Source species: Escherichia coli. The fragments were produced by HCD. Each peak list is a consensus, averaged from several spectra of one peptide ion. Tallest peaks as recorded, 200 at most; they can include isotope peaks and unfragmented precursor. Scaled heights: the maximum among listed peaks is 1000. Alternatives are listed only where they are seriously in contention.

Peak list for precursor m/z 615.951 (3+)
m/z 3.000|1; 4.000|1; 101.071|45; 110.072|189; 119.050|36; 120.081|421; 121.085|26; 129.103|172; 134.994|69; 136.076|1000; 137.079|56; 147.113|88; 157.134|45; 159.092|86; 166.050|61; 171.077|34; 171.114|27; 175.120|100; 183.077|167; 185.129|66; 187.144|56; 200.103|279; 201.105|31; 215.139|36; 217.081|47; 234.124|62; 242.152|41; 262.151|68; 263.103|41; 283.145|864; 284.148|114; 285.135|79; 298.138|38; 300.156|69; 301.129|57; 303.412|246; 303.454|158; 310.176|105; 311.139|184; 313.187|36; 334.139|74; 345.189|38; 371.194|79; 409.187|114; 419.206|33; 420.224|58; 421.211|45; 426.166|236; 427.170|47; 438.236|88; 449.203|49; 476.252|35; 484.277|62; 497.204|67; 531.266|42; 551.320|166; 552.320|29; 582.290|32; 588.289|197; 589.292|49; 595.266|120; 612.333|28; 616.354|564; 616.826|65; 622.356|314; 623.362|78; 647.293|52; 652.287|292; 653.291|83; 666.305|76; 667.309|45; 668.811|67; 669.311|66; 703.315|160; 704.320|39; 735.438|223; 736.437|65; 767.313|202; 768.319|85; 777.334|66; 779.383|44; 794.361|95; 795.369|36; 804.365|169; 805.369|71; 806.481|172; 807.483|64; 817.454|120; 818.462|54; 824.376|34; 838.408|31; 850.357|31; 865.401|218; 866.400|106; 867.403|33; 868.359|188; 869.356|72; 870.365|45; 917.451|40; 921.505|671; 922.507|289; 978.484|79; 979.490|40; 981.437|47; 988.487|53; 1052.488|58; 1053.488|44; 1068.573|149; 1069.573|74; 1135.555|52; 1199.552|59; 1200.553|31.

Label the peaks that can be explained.
175.120 y1, 262.151 y2, 409.187 y3, 595.266 y4, 298.138 y4^2, 652.287 y5, 767.313 y6, 868.359 y7, 981.437 y8, 1052.488 y9, 1199.552 y10, 668.811 y11^2, 200.103 b2, 647.293 b5, 794.361 b6, 865.401 b7, 978.484 b8, 345.189 y3-64, 588.289 y5-64, 703.315 y6-64, 804.365 y7-64, 850.357 y7-18, 426.166 y7-17^2, 917.451 y8-64, 988.487 y9-64, 1135.555 y10-64, 183.077 b2-17, 777.334 b6-17, 531.266 b9-18^2, 157.134 AI-28 internal, 185.129 AI internal, 187.144 IT-28 internal, 215.139 IT internal, 217.081 TD internal, 283.145 FY-28 internal, 285.135 HF internal, 301.129 YH internal, 311.139 FY internal, 101.071 imm(Q), 110.072 imm(H), 120.081 imm(F), 136.076 imm(Y), 159.092 imm(W), 121.085 imm(F) M+1, 137.079 imm(Y) M+1, 201.105 b2 M+1, 284.148 FY-28 internal M+1, 589.292 y5-64 M+1, 653.291 y5 M+1, 669.311 y11^2 M+1, 704.320 y6-64 M+1, 768.319 y6 M+1, 795.369 b6 M+1, 805.369 y7-64 M+1, 866.400 b7 M+1, 867.403 b7 M+2, 869.356 y7 M+1, 870.365 y7 M+2, 979.490 b8 M+1, 1053.488 y9 M+1, 1200.553 y10 M+1

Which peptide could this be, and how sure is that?
AQFYHFAITDGWM[Oxidation]SR (prob. 99%)

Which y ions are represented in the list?
y1, y2, y3, y4, y5, y6, y7, y8, y9, y10 and y11.

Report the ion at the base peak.
The peak at m/z 136.076 is assigned to imm(Y), which represents the immonium ion of tyrosine.

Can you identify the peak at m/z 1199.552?
The ion y10 gives the peak at m/z 1199.552; it corresponds to the last 10 residues (FAITDGWMSR), charge 1+.